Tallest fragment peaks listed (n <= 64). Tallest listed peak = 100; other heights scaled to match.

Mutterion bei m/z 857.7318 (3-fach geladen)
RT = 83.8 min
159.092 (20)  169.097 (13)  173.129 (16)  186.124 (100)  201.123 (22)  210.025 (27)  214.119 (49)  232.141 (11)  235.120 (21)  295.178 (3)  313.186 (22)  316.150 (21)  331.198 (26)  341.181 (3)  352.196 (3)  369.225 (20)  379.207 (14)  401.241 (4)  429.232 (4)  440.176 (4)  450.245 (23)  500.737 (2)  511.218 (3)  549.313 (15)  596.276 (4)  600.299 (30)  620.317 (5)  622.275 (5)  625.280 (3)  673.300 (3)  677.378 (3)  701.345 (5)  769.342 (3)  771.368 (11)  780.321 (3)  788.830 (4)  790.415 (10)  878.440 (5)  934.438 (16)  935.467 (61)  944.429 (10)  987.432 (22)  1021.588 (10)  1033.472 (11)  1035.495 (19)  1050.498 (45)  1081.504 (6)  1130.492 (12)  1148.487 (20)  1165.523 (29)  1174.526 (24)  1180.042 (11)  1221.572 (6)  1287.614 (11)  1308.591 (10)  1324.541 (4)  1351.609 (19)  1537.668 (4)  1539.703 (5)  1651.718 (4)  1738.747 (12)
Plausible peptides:
1. NVVTGQPHSNWWDN(+0.98)GSNQVAFGR - confident, 99%
Mods: deamidation on N14; Calculated monoisotopic mass: 2570.1687 Da; Mass error: +1.9 ppm; Explained intensity: 59%; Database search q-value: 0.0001; Source protein: Alpha-amylase (LOC100136478, A0ABM3EGJ1); Position in protein: 409-431; Taxon: Salmo salar; Order taken from the database: N1-V2, T4-H8, S16-N17, G22-R23
Explained peaks:
232.141  y2
379.207  y3
450.245  y4
549.313  y5
677.378  y6
878.440  y8
935.467  y9
1050.498  y10
1165.523  y11
1351.609  y12
1537.668  y13
769.342  y13 2+
1651.718  y14
1738.747  y15
214.119  b2
313.186  b3
1033.472  y10-NH3
1148.487  y11-NH3
295.178  b3-H2O
186.124  a2
173.129  int(VT-CO)
201.123  int(VT)
235.120  int(PH)
622.275  int(PHSNW)
159.092  immonium W

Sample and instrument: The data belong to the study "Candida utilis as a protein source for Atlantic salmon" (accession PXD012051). organism=Salmo salar. The sample: material: blood plasma. Protease used: trypsin. Tandem mass spectra were obtained on Q Exactive.